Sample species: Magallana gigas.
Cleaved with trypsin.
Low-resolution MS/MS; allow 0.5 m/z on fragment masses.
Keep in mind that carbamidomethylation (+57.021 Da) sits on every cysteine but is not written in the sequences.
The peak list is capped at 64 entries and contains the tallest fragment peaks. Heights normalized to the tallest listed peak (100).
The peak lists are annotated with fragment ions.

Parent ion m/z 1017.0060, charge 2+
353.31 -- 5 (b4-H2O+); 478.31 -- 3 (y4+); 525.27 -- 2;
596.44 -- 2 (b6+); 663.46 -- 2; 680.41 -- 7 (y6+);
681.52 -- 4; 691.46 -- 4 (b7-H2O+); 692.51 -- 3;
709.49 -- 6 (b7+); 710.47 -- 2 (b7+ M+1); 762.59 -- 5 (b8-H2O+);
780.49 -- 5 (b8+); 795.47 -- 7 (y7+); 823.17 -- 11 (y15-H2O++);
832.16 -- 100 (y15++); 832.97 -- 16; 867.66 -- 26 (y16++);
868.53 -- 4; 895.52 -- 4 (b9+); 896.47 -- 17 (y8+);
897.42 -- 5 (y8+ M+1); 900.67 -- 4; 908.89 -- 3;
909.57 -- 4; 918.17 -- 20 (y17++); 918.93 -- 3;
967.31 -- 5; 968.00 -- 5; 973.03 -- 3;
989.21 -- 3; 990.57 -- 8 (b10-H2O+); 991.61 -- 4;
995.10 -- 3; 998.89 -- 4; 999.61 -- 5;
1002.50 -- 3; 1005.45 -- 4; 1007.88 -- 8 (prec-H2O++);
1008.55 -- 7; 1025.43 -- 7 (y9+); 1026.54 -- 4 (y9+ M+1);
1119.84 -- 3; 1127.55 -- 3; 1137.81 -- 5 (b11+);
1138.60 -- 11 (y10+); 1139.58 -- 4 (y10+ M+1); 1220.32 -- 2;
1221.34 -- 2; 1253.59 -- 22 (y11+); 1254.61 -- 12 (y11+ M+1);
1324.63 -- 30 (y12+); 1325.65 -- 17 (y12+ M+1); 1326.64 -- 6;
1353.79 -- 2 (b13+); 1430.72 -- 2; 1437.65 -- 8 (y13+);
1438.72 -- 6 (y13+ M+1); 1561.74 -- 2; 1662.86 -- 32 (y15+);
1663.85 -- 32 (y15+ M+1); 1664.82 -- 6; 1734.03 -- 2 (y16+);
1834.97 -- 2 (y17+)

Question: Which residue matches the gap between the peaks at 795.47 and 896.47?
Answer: That is a gap of 101.00, so it matches threonine (T) (residue mass 101.05).

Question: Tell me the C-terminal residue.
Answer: That is lysine (K).

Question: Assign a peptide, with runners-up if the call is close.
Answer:
1. VVTAPQIADLETDSDMTVK	0.99